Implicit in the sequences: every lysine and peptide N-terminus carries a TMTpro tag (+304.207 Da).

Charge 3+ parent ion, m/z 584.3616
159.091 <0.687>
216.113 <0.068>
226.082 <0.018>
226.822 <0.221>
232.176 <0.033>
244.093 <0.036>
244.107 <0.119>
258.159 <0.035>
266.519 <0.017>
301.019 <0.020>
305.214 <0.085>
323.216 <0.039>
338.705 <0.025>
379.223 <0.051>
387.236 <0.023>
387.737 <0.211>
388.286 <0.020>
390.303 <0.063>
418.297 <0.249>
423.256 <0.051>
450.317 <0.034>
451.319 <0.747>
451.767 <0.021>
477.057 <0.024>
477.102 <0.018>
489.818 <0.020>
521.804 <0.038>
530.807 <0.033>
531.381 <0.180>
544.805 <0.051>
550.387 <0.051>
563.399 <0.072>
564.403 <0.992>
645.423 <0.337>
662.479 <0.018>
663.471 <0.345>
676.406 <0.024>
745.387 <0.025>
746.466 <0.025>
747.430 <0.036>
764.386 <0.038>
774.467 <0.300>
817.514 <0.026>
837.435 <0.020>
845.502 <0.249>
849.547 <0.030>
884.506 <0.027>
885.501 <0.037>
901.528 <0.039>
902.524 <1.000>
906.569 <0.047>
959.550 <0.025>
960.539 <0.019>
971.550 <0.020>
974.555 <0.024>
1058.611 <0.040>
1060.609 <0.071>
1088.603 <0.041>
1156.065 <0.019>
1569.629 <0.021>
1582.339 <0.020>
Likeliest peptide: LLNEAGWVLK (confidence 0.99)
Elemental formula: C70[13C]14H137N15[15N]4O20
Monoisotopic mass: 1750.0638 Da
Precursor mass error: -0.5 ppm
Backbone bonds with an ion: 9 of 9
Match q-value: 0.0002
Neutral mass: 1750.063 Da
Labelled peaks: 451.319 [y1]; 564.403 [y2]; 663.471 [y3]; 849.547 [y4]; 906.569 [y5]; 418.297 [b1]; 531.381 [b2]; 645.423 [b3]; 774.467 [b4]; 845.502 [b5]; 902.524 [b6]; 1088.603 [b7]; 884.506 [b6-H2O]; 885.501 [b6-NH3]; 390.303 [a1]; 746.466 [a4]; 1060.609 [a7]; 216.113 [int. GW-CO]; 226.082 [int. NE-H2O]; 244.093 [int. NE]; 244.107 [int. GW]; 159.091 [Imm-W]; 305.214 [whole tag]

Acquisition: Proteins were cut into peptides with trypsin. Instrument: Orbitrap Fusion Lumos.